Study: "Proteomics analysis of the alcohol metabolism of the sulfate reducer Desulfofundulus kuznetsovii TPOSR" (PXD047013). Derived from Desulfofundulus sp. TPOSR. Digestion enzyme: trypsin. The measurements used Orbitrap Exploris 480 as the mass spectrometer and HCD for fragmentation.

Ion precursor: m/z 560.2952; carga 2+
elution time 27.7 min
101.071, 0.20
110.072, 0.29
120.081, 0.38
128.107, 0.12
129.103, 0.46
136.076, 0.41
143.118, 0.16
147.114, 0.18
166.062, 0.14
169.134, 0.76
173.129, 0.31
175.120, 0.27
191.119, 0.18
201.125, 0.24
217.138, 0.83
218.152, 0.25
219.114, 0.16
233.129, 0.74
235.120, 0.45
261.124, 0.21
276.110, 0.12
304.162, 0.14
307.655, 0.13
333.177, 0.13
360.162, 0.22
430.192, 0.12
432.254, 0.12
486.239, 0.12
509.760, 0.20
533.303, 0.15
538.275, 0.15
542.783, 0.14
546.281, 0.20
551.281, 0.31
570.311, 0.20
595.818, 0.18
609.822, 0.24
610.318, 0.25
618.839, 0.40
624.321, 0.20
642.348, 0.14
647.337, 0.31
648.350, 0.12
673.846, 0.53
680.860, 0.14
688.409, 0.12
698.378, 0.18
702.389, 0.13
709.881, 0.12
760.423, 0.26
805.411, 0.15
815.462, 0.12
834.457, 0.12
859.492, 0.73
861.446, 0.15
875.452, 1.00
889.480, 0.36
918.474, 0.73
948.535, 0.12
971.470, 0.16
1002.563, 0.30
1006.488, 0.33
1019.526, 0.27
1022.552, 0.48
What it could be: {"LMDLNSLDAK": "90%"}
Formula: C47H82N12O17S
Theoretical neutral mass: 1118.5642 Da
Precursor error: +10.4 ppm
Share of listed intensity explained: 27%
Bonds covered: 8 of 9
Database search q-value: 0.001
Source protein: Glycosyltransferase involved in cell wall bisynthesis (SAMN02745219_02886, A0A1M6KH69)
Position in protein: 61-70
Neutral mass: 1118.576 Da
Ion assignments:
  875.452 y8
  217.138 a2
  129.103 y1-H2O
  1006.488 y9
  551.281 p-H2O^2
  647.337 y6
  760.423 y7
  218.152 y2
  201.125 y2-NH3
  360.162 b3
  147.114 y1
  533.303 y5
  333.177 y3